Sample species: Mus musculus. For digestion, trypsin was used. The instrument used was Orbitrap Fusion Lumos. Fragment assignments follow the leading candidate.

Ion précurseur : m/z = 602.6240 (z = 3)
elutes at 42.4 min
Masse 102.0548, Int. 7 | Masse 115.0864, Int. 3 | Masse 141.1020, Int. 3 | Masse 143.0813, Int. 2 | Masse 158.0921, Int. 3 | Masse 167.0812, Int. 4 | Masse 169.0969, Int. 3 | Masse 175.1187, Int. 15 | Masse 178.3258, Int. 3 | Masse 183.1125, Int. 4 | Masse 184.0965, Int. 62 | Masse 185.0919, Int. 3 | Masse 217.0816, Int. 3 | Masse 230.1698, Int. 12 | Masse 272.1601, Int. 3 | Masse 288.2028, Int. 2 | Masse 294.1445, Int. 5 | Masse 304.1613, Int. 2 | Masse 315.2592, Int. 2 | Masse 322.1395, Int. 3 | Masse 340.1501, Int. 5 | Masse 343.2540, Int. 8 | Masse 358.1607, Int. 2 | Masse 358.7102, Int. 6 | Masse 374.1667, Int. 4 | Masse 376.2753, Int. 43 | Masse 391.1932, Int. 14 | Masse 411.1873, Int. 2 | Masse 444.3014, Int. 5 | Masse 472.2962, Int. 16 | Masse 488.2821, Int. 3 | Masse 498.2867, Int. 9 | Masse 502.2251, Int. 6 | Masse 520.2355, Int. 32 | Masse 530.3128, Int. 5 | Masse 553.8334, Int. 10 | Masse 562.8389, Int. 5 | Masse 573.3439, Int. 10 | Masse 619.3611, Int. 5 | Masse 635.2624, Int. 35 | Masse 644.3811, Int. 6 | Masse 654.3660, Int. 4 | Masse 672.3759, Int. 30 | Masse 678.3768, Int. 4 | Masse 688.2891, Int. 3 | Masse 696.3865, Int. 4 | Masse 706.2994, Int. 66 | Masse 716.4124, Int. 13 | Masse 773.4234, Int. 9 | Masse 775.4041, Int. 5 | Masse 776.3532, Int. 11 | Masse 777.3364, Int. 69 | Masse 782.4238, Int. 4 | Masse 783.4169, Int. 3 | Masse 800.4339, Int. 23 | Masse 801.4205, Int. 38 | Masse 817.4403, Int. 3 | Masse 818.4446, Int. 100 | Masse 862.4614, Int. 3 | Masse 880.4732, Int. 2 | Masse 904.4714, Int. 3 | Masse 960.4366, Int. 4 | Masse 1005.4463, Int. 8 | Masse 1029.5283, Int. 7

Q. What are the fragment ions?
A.
Imm-E 102.0548
int. AA-CO 115.0864
int. AA 143.0813
y1-NH3+ 158.0921
y1+ 175.1187
int. ES 217.0816
tag ion 230.1698
y2+ 304.1613
a1+ 315.2592
int. EK(succ)-H2O 340.1501
b1+ 343.2540
int. EK(succ) 358.1607
y3-NH3+ 374.1667
y3+ 391.1932
a2+ 444.3014
b2+ 472.2962
y4-H2O+ 502.2251
y4+ 520.2355
a3+ 573.3439
y5+ 635.2624
a4+ 644.3811
b4-H2O+ 654.3660
b4+ 672.3759
y6-H2O+ 688.2891
y6+ 706.2994
a5+ 773.4234
y7+ 777.3364
b5+ 801.4205
y8+ 1005.4463
b6+ 1029.5283

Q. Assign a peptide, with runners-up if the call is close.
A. (tmt)-LEEAEK(succ)AADESER, probable, 90%